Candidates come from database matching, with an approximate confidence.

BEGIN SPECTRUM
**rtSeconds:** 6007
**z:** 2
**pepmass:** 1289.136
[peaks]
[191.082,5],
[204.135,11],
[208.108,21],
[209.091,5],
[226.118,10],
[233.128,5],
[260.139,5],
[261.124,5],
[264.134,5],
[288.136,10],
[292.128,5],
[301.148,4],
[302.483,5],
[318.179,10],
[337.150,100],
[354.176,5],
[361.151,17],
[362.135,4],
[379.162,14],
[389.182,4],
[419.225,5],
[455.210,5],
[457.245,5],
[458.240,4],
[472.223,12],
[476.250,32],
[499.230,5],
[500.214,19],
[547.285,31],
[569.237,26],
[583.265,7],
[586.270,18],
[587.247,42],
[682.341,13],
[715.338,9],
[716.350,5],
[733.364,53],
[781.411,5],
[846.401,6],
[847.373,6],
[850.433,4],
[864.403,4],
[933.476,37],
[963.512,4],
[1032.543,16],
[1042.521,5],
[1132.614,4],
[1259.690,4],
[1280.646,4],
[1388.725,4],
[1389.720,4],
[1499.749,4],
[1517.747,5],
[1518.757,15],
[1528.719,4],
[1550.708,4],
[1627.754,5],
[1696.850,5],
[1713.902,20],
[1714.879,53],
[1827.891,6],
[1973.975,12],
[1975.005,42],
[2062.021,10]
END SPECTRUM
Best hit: QPQYSPYPVEEQVVSIWAGTNGK [99%]
Calculated mass: 2576.2547 Da
Neutral mass: 2576.257 Da
Order not fixed by the main ion series: Q1-P2, Y4-S5, P6-Y7, P8-V9, Q12-V13, S15-I16, G22-K23
Identified fragments:
- y2 +GK, 204.135
- y3 +N, 318.179
- y4 +T, 419.225
- y5 +G, 476.250
- y6 +A, 547.285
- y7 +W, 733.364
- y9 +SI, 933.476
- y10 +V, 1032.543
- y12 +QV, 1259.690
- y13 +E, 1388.725
- y14 +E, 1517.747
- y16 +PV, 1713.902
- y18 +PY, 1973.975
- b2 +QP, 226.118
- b3 +Q, 354.176
- b7, 864.403
- y3-NH3, 301.148
- y5-H2O, 458.240
- y7-NH3, 716.350
- y14-H2O, 1499.749
- y16-NH3, 1696.850
- b2-H2O, 208.108
- b2-NH3, 209.091
- b3-NH3, 337.150
- b4-H2O, 499.230
- b4-NH3, 500.214
- b5-H2O, 586.270
- b5-NH3, 587.247
- b7-NH3, 847.373
- b13-NH3, 1528.719
- b14-NH3, 1627.754
- b16-NH3, 1827.891
- parent-NH3²⁺, 1280.646
- int. PY-CO, 233.128
- int. PY, 261.124
- int. QY-CO, 264.134
- int. QY, 292.128
- int. QYS-H2O, 361.151
- int. QYS, 379.162
- int. PQY, 389.182
- int. PYPV, 457.245
- int. PVEEQV, 682.341
- y13 13C, 1389.720

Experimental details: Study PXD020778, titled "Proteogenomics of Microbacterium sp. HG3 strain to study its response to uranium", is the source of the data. The sample derives from Microbacterium sp. Cleavage enzyme: trypsin. MS instrument: Q Exactive HF.